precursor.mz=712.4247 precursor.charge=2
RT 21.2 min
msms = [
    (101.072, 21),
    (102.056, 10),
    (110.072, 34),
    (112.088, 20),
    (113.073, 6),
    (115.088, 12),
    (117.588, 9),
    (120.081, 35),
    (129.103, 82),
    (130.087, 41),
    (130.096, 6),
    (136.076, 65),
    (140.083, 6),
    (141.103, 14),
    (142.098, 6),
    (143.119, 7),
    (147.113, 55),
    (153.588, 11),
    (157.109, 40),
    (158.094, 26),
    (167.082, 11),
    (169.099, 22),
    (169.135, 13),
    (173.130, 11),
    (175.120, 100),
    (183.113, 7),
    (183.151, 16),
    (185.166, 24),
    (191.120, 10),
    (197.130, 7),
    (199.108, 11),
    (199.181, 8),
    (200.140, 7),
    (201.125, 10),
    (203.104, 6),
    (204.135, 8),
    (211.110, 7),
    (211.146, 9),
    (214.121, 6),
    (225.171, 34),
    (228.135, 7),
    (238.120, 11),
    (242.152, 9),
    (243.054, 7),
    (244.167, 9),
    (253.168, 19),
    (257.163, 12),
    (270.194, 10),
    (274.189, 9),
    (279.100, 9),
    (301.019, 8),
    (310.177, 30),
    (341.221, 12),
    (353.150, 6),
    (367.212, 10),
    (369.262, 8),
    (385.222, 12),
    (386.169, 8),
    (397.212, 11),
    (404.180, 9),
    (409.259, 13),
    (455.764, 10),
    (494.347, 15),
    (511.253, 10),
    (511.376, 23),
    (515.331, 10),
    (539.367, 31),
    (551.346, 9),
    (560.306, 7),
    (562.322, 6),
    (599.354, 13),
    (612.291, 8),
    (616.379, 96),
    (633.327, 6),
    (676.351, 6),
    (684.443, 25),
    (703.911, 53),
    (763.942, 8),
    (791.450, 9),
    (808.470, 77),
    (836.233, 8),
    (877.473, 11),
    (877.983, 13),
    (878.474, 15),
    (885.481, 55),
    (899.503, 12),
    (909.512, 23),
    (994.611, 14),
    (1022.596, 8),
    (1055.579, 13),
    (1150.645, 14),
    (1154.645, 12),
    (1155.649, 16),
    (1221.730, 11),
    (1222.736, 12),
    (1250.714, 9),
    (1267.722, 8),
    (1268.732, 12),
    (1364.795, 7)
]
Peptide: RIVGLPGDTIQVR
Conf.: 99%
Competing matches: -
Modified residues: none | Error: +2.9 ppm | Intensity explained: 45% | Bond coverage: 9 of 12 | Protein: Signal peptidase I (lepB, A0A0K2GFH6)
Peaks accounted for:
- 101.072: imm(Q)
- 112.088: imm(R-NH3)
- 157.109: y1-H2O
- 158.094: y1-NH3
- 175.120: y1
- 253.168: b2-NH3
- 257.163: y2-NH3
- 270.194: b2
- 274.189: y2
- 341.221: internal IQV
- 369.262: b3
- 385.222: y3-NH3
- 409.259: b4-NH3
- 511.376: a5
- 515.331: y4
- 539.367: b5
- 599.354: y5-NH3
- 616.379: y5
- 703.911: parent-NH3^2
- 791.450: b8-NH3
- 808.470: b8
- 885.481: y8
- 909.512: b9
- 994.611: a10
- 1022.596: b10
- 1055.579: y10
- 1150.645: b11
- 1154.645: y11
- 1155.649: y11 13C
- 1250.714: y12-NH3
- 1267.722: y12

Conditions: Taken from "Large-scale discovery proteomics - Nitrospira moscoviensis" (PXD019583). Sample origin: Nitrospira moscoviensis. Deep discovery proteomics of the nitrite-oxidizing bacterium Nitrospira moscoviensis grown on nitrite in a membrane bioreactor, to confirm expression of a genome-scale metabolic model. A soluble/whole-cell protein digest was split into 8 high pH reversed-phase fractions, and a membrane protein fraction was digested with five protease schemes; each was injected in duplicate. Sample details: strain: M-1; genome: NZ_CP011801.1; material: cells; medium: NOB mineral salts medium with nitrite; setting: membrane bioreactor, steady state; extract: membrane protein fraction (DDM solubilised). Protein cleavage by trypsin. Instrument used: Q Exactive.